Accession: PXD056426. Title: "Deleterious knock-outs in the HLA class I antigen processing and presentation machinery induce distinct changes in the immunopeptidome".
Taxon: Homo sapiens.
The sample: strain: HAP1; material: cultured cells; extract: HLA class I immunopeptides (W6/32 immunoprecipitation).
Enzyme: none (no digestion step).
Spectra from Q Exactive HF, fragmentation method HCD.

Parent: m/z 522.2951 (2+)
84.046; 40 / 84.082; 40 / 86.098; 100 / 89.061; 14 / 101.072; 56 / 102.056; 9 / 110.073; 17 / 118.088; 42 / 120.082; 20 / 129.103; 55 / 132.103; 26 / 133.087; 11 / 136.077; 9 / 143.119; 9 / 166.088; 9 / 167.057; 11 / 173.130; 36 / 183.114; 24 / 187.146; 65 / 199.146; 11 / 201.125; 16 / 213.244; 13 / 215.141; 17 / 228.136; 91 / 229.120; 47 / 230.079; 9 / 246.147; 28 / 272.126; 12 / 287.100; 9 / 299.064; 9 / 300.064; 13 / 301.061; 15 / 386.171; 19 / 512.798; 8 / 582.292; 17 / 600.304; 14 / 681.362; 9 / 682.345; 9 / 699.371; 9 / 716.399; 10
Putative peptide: TLNDGVVVQV (confidence 99%)
Mass error: +9.4 ppm | Matched intensity: 60% | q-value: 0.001
Marked peaks: 86.098 immonium L/I, 228.136 y2-H2O, 187.146 a2, 101.072 immonium Q, 229.120 y2-NH3, 118.088 y1, 84.046 immonium Q-NH3, 246.147 y2, 386.171 internal NDGV, 215.141 b2, 582.292 b6-H2O, 600.304 b6, 272.126 internal DGV, 287.100 internal NDG, 682.345 b7-NH3, 681.362 b7-H2O, 699.371 b7